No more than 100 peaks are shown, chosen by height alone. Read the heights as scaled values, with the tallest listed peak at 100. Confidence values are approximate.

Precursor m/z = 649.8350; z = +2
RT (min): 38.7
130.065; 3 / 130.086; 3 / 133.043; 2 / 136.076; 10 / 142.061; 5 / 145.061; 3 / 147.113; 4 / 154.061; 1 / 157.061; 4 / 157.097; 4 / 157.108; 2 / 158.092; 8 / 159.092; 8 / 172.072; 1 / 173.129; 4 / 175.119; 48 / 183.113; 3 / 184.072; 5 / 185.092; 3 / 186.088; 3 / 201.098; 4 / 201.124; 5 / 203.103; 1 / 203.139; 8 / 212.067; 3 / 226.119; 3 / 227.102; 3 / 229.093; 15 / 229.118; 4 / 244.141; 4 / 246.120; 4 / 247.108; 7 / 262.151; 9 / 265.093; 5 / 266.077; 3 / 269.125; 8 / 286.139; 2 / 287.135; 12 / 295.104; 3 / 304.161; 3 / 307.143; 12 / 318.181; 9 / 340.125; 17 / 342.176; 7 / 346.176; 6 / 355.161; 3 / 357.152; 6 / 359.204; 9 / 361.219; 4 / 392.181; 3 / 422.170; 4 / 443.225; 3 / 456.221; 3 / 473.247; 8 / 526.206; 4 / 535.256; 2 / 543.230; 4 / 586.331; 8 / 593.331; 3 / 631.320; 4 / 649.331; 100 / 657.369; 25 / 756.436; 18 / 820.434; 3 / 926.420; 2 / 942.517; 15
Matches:
1) (+57.02)-NGQWVALNPSR 80%
Measured neutral mass: 1297.655 Da
What each peak is: internal-PS-CO 157.097, y1-H2O 157.108, y1-NH3 158.092, W immonium 159.092, b1 172.072, y1 175.119, internal-PS 185.092, internal-GQ 186.088, a2 201.098, b2-NH3 212.067, b2 229.093, y2-H2O 244.141, y2 262.151, b3-NH3 340.125, y3-NH3 342.176, b3 357.152, y3 359.204, y4-NH3 456.221, y4 473.247, b4-NH3 526.206, b4 543.230, y5 586.331, y6 657.369, y7 756.436, y8 942.517

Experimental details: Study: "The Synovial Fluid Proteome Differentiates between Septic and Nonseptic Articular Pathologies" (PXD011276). In terms of species, the sample is from Equus caballus. Proteins were subjected to digestion with trypsin. Spectrometer: Q Exactive.